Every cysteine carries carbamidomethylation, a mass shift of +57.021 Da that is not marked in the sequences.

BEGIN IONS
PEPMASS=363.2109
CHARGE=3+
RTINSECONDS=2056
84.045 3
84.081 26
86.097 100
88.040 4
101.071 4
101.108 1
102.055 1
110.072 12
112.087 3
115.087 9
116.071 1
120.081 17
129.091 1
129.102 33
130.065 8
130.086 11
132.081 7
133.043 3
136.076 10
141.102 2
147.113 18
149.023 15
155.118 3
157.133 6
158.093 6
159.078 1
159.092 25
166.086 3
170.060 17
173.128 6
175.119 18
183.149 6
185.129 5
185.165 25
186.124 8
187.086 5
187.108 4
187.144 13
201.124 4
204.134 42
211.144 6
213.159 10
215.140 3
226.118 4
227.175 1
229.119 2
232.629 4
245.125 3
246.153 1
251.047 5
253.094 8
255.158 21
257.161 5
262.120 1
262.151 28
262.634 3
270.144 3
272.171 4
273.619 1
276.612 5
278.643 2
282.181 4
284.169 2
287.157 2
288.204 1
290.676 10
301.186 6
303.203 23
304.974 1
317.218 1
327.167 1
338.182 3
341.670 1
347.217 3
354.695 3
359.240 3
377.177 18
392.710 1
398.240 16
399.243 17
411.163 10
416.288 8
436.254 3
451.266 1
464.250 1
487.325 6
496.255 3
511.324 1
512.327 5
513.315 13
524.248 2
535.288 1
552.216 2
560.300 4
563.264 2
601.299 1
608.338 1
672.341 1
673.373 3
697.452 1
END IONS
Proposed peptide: M(+15.99)DKPLALVGK
Estimated probability: 99%
Lower-ranked matches: -
Formula: C48H86N12O14S
Matched intensity: 37%
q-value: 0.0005
Source protein: Cytosol aminopeptidase (DPMN_167154, A0A9D4IYI9)
Location: 256-265
Organism: Dreissena polymorpha
Order not shown by the fragments: M1-K3, P4-L5
Peaks accounted for: {"147.11": "y1", "204.13": "y2", "303.20": "y3", "416.29": "y4", "487.33": "y5", "697.45": "y7", "601.30": "b5", "672.34": "b6", "129.10": "y1-H2O", "130.09": "y1-NH3", "186.12": "y2-H2O", "187.11": "y2-NH3", "327.17": "b3-CH4SO", "608.34": "b6-CH4SO", "282.18": "int(PLA)", "84.08": "Imm-K-NH3", "86.10": "Imm-L/I", "88.04": "Imm-D", "101.11": "Imm-K"}

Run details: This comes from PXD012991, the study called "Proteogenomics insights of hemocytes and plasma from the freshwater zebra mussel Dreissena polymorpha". The sample analysed here came from Dreissena polymorpha. Proteolysis: trypsin. The peptides were measured on Q Exactive.